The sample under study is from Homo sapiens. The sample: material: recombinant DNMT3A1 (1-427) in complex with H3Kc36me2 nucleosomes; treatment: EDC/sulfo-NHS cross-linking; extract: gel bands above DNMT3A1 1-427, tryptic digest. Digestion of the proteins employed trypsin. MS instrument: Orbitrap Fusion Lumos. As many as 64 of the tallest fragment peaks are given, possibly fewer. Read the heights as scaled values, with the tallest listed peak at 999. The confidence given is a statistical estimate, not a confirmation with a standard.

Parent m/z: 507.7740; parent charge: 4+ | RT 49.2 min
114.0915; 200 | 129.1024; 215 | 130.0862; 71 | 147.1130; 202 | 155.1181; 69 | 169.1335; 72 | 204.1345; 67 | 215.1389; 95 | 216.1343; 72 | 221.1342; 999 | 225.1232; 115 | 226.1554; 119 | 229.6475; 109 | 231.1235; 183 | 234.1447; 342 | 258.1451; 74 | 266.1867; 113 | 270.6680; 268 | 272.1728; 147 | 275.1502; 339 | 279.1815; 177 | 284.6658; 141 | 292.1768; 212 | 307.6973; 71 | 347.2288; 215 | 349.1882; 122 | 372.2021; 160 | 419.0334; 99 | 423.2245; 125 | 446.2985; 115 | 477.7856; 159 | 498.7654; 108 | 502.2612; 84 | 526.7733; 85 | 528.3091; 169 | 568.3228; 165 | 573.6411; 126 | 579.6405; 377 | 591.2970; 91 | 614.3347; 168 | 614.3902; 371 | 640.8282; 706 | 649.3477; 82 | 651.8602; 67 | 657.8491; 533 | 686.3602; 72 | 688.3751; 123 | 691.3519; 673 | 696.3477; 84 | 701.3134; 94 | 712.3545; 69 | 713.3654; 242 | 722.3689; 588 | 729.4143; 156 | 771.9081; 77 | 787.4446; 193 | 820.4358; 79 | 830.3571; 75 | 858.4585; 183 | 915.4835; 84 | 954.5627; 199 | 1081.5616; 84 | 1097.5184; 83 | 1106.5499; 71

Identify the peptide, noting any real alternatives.
[Delta:H(2)C(2)]-KHPPVESGDTPKDPAVISK (probable)

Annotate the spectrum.
147.1130 = y1, 234.1447 = y2, 347.2288 = y3, 446.2985 = y4, 614.3902 = y6, 307.6973 = y6++, 729.4143 = y7, 954.5627 = y9, 477.7856 = y9++, 528.3091 = y10++, 614.3347 = y12++, 657.8491 = y13++, 722.3689 = y14++, 771.9081 = y15++, 820.4358 = y16++, 579.6405 = y17+++, 155.1181 = b1, 292.1768 = b2, 129.1024 = y1-H2O, 130.0862 = y1-NH3, 216.1343 = y2-H2O, 215.1389 = y4-NH3++, 713.3654 = y14-H2O++, 275.1502 = b2-NH3, 372.2021 = b3-NH3, 568.3228 = b5-NH3, 284.6658 = b5-NH3++, 349.1882 = b6-NH3++, 226.1554 = internal PK, 423.2245 = internal PPVE

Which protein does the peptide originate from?
DNA (cytosine-5)-methyltransferase 3A (DNMT3A, Q9Y6K1), residues 56 to 74.